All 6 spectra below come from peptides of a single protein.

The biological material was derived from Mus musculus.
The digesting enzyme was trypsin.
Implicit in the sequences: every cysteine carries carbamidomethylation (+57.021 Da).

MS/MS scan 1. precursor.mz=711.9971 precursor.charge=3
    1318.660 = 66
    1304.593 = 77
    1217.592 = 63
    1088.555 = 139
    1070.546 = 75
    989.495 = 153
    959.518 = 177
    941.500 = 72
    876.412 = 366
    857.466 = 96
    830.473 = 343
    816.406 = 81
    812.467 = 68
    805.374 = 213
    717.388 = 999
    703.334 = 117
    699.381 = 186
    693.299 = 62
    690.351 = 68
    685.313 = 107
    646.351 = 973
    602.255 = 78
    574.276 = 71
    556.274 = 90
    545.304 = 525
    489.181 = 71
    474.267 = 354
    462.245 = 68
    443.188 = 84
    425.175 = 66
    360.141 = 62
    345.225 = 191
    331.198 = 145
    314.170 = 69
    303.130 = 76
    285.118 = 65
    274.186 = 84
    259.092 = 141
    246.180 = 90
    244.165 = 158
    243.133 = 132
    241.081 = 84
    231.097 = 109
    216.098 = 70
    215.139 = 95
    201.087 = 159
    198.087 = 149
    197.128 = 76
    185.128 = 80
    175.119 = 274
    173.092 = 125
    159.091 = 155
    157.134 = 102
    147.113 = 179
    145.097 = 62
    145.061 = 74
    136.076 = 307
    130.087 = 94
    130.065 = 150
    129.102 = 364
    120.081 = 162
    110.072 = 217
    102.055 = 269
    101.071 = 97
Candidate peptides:
  AELGNSGDWSQIADEVMSPK (confident, 99%)
Matched peaks:
147.113,y1
244.165,y2
331.198,y3
690.351,y6
805.374,y7
876.412,y8
989.495,y9
201.087,b2
314.170,b3
129.102,y1-H2O
130.087,y1-NH3
173.092,a2
101.071,immonium Q
102.055,immonium E
159.091,immonium W
Probably co-isolated: GSASSALELTEEELATAEAVR [z=3] - b2 145.061, y1 175.119, b3 216.098, y2 274.186, b4 303.130, y3 345.225, y4 474.267, y5 545.304, y6 646.351, y7 717.388, b9 816.406, y8 830.473, y9 959.518, y10 1088.555, y11 1217.592

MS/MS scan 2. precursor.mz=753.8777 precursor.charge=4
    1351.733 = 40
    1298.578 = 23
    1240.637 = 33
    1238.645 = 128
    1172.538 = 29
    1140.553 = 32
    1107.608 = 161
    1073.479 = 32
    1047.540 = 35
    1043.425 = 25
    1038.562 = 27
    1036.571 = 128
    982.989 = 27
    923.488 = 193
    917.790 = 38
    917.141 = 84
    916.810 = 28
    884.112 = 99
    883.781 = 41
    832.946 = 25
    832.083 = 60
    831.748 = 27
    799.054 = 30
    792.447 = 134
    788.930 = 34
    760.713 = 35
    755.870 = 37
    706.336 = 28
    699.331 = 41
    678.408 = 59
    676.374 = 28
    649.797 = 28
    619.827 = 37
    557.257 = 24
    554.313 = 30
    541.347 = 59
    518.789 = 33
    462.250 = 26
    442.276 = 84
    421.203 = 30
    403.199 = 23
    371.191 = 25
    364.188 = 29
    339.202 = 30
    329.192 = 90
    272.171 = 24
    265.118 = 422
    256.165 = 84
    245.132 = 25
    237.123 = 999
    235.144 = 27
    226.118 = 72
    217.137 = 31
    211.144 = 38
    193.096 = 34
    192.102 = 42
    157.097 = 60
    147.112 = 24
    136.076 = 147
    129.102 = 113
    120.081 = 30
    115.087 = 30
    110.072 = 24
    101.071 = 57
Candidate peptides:
  TYVGVVDGEKEGDSPQLMAIMNHVLGPR (confident, 99%)
Matched peaks:
272.171,y2
329.192,y3
442.276,y4
541.347,y5
678.408,y6
792.447,y7
923.488,y8
462.250,y8(2+)
1036.571,y9
518.789,y9(2+)
1107.608,y10
554.313,y10(2+)
1238.645,y11
619.827,y11(2+)
1351.733,y12
676.374,y12(2+)
788.930,y14(2+)
982.989,y18(2+)
831.748,y23(3+)
883.781,y25(3+)
916.810,y26(3+)
265.118,b2
364.188,b3
421.203,b4
403.199,b4-H2O
237.123,a2
129.102,int(VG-CO)
157.097,int(VG)
217.137,int(LM-CO)
226.118,int(PQ)
245.132,int(LM)
256.165,int(VGV)
339.202,int(PQL)
371.191,int(GVVD)
101.071,immonium Q
110.072,immonium H
136.076,immonium Y
832.083,y23(3+) iso1
884.112,y25(3+) iso1
917.141,y26(3+) iso1

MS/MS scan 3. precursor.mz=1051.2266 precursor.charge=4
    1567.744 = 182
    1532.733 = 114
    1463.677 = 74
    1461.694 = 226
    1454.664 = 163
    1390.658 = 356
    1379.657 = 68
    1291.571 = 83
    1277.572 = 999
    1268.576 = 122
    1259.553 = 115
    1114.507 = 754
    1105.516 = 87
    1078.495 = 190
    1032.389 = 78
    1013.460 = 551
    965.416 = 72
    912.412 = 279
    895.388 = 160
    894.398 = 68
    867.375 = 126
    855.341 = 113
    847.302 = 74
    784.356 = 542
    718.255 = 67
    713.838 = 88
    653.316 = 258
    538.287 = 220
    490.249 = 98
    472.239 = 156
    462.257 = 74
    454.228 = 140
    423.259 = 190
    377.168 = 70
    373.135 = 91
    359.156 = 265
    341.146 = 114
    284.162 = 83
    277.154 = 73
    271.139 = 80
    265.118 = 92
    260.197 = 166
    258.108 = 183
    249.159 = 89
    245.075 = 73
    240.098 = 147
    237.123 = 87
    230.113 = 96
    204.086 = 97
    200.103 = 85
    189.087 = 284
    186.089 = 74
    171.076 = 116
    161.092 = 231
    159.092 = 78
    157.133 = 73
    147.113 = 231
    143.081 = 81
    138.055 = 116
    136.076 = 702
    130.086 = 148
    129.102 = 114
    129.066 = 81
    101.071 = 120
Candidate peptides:
  TSSTLSYDIHYWIGQDSSQDEQGAAAIYTTQMDDYLK (confident, 99%)
Matched peaks:
147.113,y1
260.197,y2
423.259,y3
538.287,y4
653.316,y5
784.356,y6
912.412,y7
1013.460,y8
1114.507,y9
1277.572,y10
1390.658,y11
1461.694,y12
1532.733,y13
189.087,b2
377.168,b4
490.249,b5
1105.516,b10
1268.576,b11
1454.664,b12
1567.744,b13
129.102,y1-H2O
130.086,y1-NH3
894.398,y7-H2O
895.388,y7-NH3
1259.553,y10-H2O
171.076,b2-H2O
258.108,b3-H2O
359.156,b4-H2O
472.239,b5-H2O
161.092,a2
462.257,a5
129.066,int(GA)
143.081,int(AA)
186.089,int(GQ)
200.103,int(GAA)
230.113,int(TQ)
237.123,int(YT-CO)
245.075,int(DE)
249.159,int(IY-CO)
265.118,int(YT)
271.139,int(GAAA)
277.154,int(IY)
373.135,int(QDE)
101.071,immonium Q
136.076,immonium Y
159.092,immonium W

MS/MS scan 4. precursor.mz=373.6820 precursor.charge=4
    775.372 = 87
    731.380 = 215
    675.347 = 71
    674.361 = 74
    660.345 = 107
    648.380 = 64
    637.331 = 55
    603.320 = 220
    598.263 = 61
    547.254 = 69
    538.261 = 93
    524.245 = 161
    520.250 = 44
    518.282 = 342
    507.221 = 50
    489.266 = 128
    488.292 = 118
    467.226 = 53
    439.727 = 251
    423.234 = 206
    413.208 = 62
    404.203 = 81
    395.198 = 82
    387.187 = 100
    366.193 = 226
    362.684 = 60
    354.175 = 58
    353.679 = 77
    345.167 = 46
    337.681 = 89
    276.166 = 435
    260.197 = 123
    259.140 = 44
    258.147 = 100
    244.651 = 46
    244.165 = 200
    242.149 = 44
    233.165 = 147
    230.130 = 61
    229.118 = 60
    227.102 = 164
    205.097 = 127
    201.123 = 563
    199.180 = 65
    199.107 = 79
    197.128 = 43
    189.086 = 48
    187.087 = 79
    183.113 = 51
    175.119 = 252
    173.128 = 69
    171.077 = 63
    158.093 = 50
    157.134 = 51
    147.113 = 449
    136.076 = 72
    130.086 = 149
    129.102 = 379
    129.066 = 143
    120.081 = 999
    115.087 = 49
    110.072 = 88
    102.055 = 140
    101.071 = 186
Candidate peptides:
  KEEHLSTEDFTR (confident, 99%)
Matched peaks:
175.119,y1
276.166,y2
423.234,y3
538.261,y4
258.147,b2
387.187,b3
524.245,b4
637.331,b5
362.684,b6(2+)
413.208,b7(2+)
158.093,y1-NH3
259.140,y2-NH3
520.250,y4-H2O
507.221,b4-NH3
353.679,b6-H2O(2+)
354.175,b6-NH3(2+)
404.203,b7-H2O(2+)
467.226,int(EHLS)
102.055,immonium E
110.072,immonium H
120.081,immonium F

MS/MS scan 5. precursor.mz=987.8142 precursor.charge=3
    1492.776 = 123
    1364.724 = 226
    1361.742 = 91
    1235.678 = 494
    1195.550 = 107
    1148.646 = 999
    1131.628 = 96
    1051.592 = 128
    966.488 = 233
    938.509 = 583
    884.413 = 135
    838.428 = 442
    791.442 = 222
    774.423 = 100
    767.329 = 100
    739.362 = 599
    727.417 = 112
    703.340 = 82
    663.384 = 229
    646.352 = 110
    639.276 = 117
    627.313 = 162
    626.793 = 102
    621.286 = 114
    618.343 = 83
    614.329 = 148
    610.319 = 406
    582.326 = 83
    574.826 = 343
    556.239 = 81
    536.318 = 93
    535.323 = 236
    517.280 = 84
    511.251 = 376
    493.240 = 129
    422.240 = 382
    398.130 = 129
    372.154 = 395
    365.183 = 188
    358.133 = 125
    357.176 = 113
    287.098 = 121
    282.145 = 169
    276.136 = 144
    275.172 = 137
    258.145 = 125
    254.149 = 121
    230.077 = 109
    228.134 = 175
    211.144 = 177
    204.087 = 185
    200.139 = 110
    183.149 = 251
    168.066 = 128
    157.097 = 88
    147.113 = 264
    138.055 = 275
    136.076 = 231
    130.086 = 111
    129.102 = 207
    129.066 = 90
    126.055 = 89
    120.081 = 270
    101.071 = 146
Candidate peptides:
  (pyro)-QYPPSTQVEVQNDGAESPIFQQLFQK (confident, 99%)
Matched peaks:
147.113,y1
275.172,y2
422.240,y3
535.323,y4
663.384,y5
791.442,y6
938.509,y7
1051.592,y8
1148.646,y9
574.826,y9(2+)
1235.678,y10
618.343,y10(2+)
1364.724,y11
1492.776,y13
372.154,b3
556.239,b5
884.413,b8
129.102,y1-H2O
130.086,y1-NH3
258.145,y2-NH3
646.352,y5-NH3
1131.628,y9-NH3
966.488,y17-NH3(2+)
639.276,b6-H2O
767.329,b7-H2O
129.066,int(GA)
183.149,int(PI-CO)
200.139,int(QV-CO)
211.144,int(PI)
228.134,int(QV)
230.077,int(ND)
276.136,int(FQ)
282.145,int(PPS)
287.098,int(NDG)
357.176,int(QVE)
358.133,int(QND)
511.251,int(PPSTQ)
517.280,int(IFQQ)
610.319,int(PPSTQV)
614.329,int(PIFQQ)
727.417,int(PIFQQL)
101.071,immonium Q
120.081,immonium F
136.076,immonium Y

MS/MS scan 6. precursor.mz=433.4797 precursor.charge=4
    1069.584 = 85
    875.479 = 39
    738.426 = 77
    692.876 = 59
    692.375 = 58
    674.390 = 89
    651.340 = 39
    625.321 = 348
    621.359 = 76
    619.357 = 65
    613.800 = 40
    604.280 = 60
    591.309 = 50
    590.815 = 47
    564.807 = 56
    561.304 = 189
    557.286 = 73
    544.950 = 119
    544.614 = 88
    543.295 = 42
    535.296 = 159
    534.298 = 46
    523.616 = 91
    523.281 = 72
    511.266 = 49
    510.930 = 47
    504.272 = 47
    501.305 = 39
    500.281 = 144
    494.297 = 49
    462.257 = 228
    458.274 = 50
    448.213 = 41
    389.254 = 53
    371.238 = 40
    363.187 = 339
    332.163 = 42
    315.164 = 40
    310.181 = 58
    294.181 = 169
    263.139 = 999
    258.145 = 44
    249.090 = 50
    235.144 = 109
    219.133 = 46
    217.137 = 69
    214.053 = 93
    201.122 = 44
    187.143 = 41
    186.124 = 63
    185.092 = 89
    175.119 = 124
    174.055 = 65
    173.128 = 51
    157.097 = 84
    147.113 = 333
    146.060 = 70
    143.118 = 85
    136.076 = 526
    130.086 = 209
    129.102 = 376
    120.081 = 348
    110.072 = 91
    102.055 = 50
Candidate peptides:
  VTM(ox)GKEPPHLMSIFK (confident, 99%)
Matched peaks:
147.113,y1
294.181,y2
494.297,y4
738.426,y6
875.479,y7
1069.584,y9
535.296,y9(2+)
692.375,y12(2+)
510.930,y13(3+)
544.614,y14(3+)
201.122,b2
129.102,y1-H2O
130.086,y1-NH3
590.815,y10-H2O(2+)
591.309,y10-NH3(2+)
173.128,a2
315.164,int(GKE)
332.163,int(LMS)
102.055,immonium E
110.072,immonium H
120.081,immonium F
511.266,y13(3+) iso1
544.950,y14(3+) iso1
692.876,y12(2+) iso1
Probably co-isolated: KFLDGIYVSEK [z=3] - y3 363.187, b3 389.254, y4 462.257, b5 561.304, y5 625.321, b6 674.390

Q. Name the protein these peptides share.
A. Villin-1 (Vil1, Q62468).

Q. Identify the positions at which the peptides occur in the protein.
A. TSSTLSYDIHYWIGQDSSQDEQGAAAIYTTQMDDYLK (54-90), TYVGVVDGEKEGDSPQLMAIMNHVLGPR (206-233), QYPPSTQVEVQNDGAESPIFQQLFQK (323-348), VTMGKEPPHLMSIFK (479-493), AELGNSGDWSQIADEVMSPK (730-749), KEEHLSTEDFTR (789-800).

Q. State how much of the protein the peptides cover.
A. 138 of its 827 residues (17%).